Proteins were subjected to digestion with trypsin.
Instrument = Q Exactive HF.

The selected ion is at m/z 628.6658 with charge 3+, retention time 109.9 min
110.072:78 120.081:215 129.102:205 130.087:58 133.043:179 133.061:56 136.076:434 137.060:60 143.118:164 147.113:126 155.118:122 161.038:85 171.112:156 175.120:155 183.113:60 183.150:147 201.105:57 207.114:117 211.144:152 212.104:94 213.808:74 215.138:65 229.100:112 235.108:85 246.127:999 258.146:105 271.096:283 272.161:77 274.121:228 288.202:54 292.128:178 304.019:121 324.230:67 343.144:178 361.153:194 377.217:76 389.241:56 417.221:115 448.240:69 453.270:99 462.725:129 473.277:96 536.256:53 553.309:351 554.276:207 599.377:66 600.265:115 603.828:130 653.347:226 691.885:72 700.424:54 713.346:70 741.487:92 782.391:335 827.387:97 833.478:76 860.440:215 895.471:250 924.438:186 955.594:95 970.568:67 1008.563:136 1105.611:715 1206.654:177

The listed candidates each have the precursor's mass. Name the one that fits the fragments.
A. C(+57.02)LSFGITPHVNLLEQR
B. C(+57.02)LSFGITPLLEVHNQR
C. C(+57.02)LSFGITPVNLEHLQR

Result: B, C(+57.02)LSFGITPLLEVHNQR.

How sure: almost certain
Fragment annotation:
175.120,y1
417.221,y3
554.276,y4
653.347,y5
782.391,y6
895.471,y7
448.240,y7²⁺
1008.563,y8
1105.611,y9
553.309,y9²⁺
1206.654,y10
603.828,y10²⁺
274.121,b2
361.153,b3
343.144,b3-H2O
133.043,a1
246.127,a2
143.118,int. GI-CO
171.112,int. GI
183.150,int. PL-CO
207.114,int. SF-CO
211.144,int. PL
215.138,int. IT
235.108,int. SF
272.161,int. GIT
292.128,int. SFG
324.230,int. PLL
453.270,int. PLLE
110.072,imm H
120.081,imm F